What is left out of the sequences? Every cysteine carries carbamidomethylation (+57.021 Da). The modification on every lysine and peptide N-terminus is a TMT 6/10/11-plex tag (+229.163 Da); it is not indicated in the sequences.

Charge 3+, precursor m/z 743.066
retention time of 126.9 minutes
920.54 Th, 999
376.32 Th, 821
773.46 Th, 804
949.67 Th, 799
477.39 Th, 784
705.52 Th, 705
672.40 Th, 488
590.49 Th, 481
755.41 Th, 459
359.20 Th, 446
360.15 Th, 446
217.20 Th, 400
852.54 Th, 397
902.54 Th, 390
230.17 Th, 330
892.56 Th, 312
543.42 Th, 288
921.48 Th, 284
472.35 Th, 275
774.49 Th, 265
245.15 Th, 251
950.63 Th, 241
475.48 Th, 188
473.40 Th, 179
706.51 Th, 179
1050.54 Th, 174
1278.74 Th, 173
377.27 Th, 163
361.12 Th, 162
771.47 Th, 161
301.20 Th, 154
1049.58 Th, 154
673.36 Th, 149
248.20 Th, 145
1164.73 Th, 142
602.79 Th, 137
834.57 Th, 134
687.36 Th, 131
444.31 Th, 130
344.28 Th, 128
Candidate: NQAETFPFNPFDLTK (prob. 99%)
Monoisotopic mass: 2226.1727 Da
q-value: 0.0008
From protein: Catalase (CAT, P04040)
Fragment assignments: b1 (344.28), y1 (376.32), y1 13C (377.27), a2 (444.31), b2 (472.35), y6++ (475.48), y2 (477.39), b3 (543.42), y3 (590.49), b4 (672.40), b4 13C (673.36), y4 (705.52), y4 13C (706.51), b5-H2O (755.41), b5 (773.46), b5 13C (774.49), y5 (852.54), a6 (892.56), b6-H2O (902.54), b6 (920.54), b6 13C (921.48), y6 (949.67), y6 13C (950.63), b8 (1164.73), b9 (1278.74)

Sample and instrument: Taxonomy: Homo sapiens. enzyme=trypsin. Data were collected with HCD fragmentation on Orbitrap Fusion. Fragment masses are of low resolution, good to about 0.5 m/z.